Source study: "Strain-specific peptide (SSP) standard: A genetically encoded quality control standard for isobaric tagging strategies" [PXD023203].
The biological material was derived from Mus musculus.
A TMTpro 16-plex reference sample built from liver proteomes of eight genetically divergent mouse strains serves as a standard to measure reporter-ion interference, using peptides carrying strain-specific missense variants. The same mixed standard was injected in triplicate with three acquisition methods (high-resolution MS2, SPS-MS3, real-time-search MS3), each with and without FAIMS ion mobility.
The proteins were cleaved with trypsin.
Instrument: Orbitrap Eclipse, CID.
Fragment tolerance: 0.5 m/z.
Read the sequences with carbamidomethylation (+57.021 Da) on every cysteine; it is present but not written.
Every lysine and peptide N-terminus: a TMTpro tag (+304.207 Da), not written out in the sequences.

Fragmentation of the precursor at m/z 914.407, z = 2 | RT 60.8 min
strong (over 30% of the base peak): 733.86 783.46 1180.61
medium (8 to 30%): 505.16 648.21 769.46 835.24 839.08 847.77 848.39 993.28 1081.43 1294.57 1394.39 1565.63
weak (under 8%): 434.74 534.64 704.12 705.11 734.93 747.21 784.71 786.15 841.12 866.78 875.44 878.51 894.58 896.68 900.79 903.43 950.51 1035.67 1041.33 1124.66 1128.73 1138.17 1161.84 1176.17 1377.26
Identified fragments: b2 = 505.16; y6 = 648.21; y7 = 747.21; b5 = 835.24; b6 = 950.51; y9 = 993.28; b7 = 1081.43; b8 = 1180.61; b9 = 1294.57; y13 = 1394.39; b12 = 1565.63
Leading candidate: EAAQMDMVNDGVED (prob. 99%)
Molecular formula: C67[13C]7H119N17[15N]2O30S2
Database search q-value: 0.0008
Source protein: Glutathione S-transferase P 1 (Gstp1, P19157)
Residues: 86-99
Protein's organism: Mus musculus
Precursor neutral mass: 1826.799 Da
Peptide ends: one end was not made by the enzyme
Residues the ladder does not order: A3-M5, D10-V12, E13-D14